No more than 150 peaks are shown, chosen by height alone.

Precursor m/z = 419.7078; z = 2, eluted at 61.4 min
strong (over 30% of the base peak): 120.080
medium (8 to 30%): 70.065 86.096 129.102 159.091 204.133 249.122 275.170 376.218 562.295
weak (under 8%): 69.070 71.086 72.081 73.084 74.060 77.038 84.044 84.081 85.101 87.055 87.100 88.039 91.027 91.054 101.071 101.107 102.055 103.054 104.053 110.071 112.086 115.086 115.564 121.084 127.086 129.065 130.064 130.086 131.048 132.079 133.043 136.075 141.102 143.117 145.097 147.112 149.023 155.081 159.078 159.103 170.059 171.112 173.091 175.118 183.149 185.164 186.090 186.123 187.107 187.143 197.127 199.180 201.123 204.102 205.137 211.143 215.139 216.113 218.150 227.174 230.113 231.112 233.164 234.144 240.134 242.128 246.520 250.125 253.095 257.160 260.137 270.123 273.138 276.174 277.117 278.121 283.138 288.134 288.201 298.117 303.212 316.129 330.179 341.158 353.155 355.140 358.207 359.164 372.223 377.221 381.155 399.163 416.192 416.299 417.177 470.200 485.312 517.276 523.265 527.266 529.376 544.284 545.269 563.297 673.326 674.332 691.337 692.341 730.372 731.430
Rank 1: FEWTAGK
Match probability: 99%
Other possibilities: nothing close
Theoretical neutral mass: 837.4021 Da | Matched intensity: 75% | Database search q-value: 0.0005
Fragment ions:
m/z 74.060: imm T
m/z 84.044: imm E-H2O
m/z 84.081: imm K-NH3
m/z 101.071: AG-CO internal
m/z 101.107: imm K
m/z 102.055: imm E
m/z 120.080: imm F
m/z 121.084: imm F 13C
m/z 129.065: AG internal
m/z 129.102: y1-H2O+
m/z 130.086: y1-NH3+
m/z 145.097: TA-CO internal
m/z 147.112: y1+
m/z 155.081: TA-H2O internal
m/z 159.091: imm W
m/z 173.091: TA internal
m/z 186.123: y2-H2O+
m/z 187.107: y2-NH3+
m/z 204.133: y2+
m/z 205.137: y2+ 13C
m/z 230.113: TAG internal
m/z 249.122: a2+
m/z 250.125: a2+ 13C
m/z 257.160: y3-H2O+
m/z 260.137: WT-CO internal
m/z 270.123: WT-H2O internal
m/z 273.138: y5-NH3++
m/z 275.170: y3+
m/z 276.174: y3+ 13C
m/z 277.117: b2+
m/z 278.121: b2+ 13C
m/z 288.134: WT internal
m/z 298.117: EW-H2O internal
m/z 316.129: EW internal
m/z 358.207: y4-H2O+
m/z 376.218: y4+
m/z 377.221: y4+ 13C
m/z 399.163: EWT-H2O internal
m/z 416.192: WTAG internal
m/z 417.177: EWT internal
m/z 544.284: y5-H2O+
m/z 545.269: y5-NH3+
m/z 562.295: y5+
m/z 563.297: y5+ 13C
m/z 673.326: y6-H2O+
m/z 674.332: y6-H2O+ 13C
m/z 691.337: y6+
m/z 692.341: y6+ 13C

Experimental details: This one is from Mytilus edulis. Conditions of this sample: material: digestive gland mitochondria; extract: phosphoprotein enrichment; treatment: hypoxia-reoxygenation (10 min anoxia, 15 min reoxygenation). Proteins were cut into peptides with trypsin. Acquisition instrument: Q Exactive.